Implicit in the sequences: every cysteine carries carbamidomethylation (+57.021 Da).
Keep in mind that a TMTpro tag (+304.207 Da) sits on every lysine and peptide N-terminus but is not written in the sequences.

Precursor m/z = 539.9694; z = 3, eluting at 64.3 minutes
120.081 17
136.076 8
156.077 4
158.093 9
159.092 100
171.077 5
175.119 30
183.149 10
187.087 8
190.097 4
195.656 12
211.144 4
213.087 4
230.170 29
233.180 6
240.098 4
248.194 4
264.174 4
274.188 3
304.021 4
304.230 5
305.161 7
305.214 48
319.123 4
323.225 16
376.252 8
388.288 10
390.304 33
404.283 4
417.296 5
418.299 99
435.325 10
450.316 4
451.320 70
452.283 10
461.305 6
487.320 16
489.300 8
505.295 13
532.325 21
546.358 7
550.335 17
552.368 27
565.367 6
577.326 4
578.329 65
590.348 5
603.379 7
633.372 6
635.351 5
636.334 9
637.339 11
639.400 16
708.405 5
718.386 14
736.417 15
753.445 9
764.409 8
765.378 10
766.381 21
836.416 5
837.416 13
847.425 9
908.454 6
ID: ICWTNSTK (99%)
Modifications: only the fixed ones
Molecular formula: C59[13C]14H118N14[15N]4O20S
Mass error: +1.4 ppm
Intensity explained: 52%
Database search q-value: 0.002
Protein: Amine oxidase [flavin-containing] B (Maob, P19643)
Protein's organism: Rattus norvegicus
Residues whose order the peaks leave open: none
Peaks accounted for:
- immonium W, 159.092
- b1, 418.299
- y1, 451.320
- b2, 578.329
- tag ion, 305.214
- a1, 390.304
- y2, 552.368
- a2, 550.335
- y3, 639.400
- a3, 736.417
- y4, 753.445
- b3, 764.409

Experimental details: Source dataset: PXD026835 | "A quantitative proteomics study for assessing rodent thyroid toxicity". Organism(s): Rattus norvegicus. Sample conditions: strain: Wistar (RjHan:WI), male; material: liver; fraction: 1. For digestion, trypsin was used. Data were collected with HCD fragmentation on Q Exactive HF.